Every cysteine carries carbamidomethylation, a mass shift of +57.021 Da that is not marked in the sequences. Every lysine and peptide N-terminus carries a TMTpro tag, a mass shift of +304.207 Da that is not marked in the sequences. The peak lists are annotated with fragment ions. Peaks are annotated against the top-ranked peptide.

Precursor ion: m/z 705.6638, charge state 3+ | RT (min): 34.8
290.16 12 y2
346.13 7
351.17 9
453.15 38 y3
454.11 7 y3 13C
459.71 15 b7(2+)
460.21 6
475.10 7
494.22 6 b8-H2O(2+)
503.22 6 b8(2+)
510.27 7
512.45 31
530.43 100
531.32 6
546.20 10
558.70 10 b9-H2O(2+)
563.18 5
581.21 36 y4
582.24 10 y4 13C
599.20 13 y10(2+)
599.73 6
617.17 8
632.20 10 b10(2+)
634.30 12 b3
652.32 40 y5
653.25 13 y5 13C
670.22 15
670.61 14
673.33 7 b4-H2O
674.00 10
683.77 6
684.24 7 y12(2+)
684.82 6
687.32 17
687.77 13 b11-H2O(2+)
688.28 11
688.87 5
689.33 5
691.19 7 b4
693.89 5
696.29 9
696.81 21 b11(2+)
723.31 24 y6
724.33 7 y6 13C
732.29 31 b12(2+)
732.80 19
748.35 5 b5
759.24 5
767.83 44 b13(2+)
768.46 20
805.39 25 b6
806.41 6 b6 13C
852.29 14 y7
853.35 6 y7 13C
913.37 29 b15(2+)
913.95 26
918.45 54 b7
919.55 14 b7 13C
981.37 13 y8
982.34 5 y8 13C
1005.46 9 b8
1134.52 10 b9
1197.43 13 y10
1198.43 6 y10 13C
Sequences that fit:
1) EEAGGGISEEEAAQYDR 99%
Formula: C81[13C]7H136N22[15N]2O36
Error: -1.4 ppm
Explained intensity: 61%
Cleavages seen: 13 of 16
Organism: Homo sapiens
Observed mass: 2113.970 Da
Residues whose order the peaks leave open: E1-A3, D16-R17

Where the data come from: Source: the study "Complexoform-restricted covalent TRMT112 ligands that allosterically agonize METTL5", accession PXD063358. The sample was taken from Homo sapiens. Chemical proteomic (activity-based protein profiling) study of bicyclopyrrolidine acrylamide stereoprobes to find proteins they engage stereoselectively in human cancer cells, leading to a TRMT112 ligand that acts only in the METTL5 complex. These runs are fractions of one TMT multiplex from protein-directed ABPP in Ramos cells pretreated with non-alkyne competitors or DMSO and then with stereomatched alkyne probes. Experimental condition: strain: Ramos; material: cells; extract: streptavidin enrichment of probe-labelled proteins (protein-directed ABPP); method: TMT multiplex, MS3, Orbitrap; multiplexed conditions: DMSO or competitors FWG-1A, FWG-1B, FWG-2A, FWG-2B (50 µM, 3 h) followed by alkyne probes FWG-3A, FWG-3B, FWG-4A, FWG-4B (10 µM, 1 h); fraction: 01. The protein sample was treated with trypsin for digestion. Fragmentation mode: CID. MS2 resolution: low (0.5 m/z tolerance).